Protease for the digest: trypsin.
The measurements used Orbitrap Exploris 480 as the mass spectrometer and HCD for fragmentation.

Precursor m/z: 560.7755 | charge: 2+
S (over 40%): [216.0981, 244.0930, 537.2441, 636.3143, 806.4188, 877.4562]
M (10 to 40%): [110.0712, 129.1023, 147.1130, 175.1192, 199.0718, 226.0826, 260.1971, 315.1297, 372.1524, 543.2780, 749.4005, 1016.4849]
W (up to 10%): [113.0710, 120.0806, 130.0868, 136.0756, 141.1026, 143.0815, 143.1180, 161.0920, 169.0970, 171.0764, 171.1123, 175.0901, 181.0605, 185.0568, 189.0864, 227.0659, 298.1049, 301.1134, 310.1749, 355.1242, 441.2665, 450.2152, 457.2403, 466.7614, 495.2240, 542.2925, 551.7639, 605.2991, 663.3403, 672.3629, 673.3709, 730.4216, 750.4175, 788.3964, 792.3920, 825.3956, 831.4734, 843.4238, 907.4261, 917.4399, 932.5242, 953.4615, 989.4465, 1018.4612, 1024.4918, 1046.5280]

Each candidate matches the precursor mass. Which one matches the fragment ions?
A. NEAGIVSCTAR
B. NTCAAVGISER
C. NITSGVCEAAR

A: NEAGIVSCTAR.

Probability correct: 99%
Fragment matches:
mz,ion
143.1180,int GI-CO
171.1123,int GI
175.1192,y1
216.0981,a2
226.0826,b2-H2O
227.0659,b2-NH3
244.0930,b2
298.1049,b3-NH3
315.1297,b3
355.1242,b4-NH3
372.1524,b4
450.2152,y4
537.2441,y5
551.7639,precursor-H2O++
636.3143,y6
749.4005,y7
806.4188,y8
877.4562,y9